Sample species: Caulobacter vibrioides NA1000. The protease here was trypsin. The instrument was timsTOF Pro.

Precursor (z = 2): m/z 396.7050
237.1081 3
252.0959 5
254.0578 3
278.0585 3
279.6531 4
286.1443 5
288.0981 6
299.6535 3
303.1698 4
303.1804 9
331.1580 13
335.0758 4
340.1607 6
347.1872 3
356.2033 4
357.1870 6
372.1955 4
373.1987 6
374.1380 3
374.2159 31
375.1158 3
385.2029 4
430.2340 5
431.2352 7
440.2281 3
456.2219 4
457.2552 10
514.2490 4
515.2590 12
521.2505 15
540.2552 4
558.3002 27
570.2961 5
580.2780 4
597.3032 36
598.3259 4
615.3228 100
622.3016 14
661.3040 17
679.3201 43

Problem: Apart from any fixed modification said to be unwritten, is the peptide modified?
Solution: Yes, the following: oxidation on M4.

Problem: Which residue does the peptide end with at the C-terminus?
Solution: Arginine, i.e. R.

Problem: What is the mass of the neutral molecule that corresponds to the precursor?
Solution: The calculation (m/z − 1.00728) × 2 returns 791.395 Da.

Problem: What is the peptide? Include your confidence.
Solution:
* LGTM[Oxidation]AQR	firm

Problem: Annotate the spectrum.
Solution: [(303.18, "y2"), (331.16, "y6-H2O++"), (340.16, "y6++"), (356.20, "y3-H2O"), (357.19, "y3-NH3"), (374.22, "y3"), (457.26, "y4-CH4SO"), (521.25, "y4"), (558.30, "y5-CH4SO"), (615.32, "y6-CH4SO"), (622.30, "y5"), (661.30, "y6-H2O"), (679.32, "y6")]

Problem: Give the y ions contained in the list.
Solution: y2, y3, y4, y5 and y6.